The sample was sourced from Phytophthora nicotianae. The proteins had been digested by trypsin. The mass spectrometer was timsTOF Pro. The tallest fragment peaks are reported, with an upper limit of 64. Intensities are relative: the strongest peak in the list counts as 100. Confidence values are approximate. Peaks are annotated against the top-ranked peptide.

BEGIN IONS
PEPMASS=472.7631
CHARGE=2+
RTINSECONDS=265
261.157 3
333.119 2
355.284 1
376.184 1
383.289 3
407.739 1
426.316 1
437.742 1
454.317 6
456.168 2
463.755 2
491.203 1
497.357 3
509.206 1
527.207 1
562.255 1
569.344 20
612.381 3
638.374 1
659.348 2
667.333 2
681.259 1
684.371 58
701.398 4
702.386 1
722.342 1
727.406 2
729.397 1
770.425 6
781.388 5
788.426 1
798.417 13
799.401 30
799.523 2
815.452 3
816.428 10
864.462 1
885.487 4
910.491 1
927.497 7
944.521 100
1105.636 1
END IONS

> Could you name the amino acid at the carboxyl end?
Lysine, K.

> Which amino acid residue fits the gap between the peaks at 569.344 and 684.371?
Gap 115.027: aspartate (D), residue mass 115.027.

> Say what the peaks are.
261.157 y2, 355.284 a3, 376.184 y3, 454.317 b4, 463.755 prec-H2O^2+, 562.255 y5, 569.344 b5, 684.371 b6, 770.425 a7, 781.388 b7-NH3, 788.426 y7, 798.417 b7, 944.521 prec

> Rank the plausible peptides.
RLLADDNK
Certainty: 99%
Lower-ranked matches: n/a

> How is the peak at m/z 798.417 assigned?
The signal at m/z 798.417 corresponds to b7, namely the first 7 residues (RLLADDN), charge 1+.

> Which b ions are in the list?
b4, b5, b6 and b7.

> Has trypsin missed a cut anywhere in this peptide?
1, after R1.

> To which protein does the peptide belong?
Alpha-mannosidase (L917_08049, W2L8Z6), residues 809 to 816 (other genes whose proteins hold it: 4).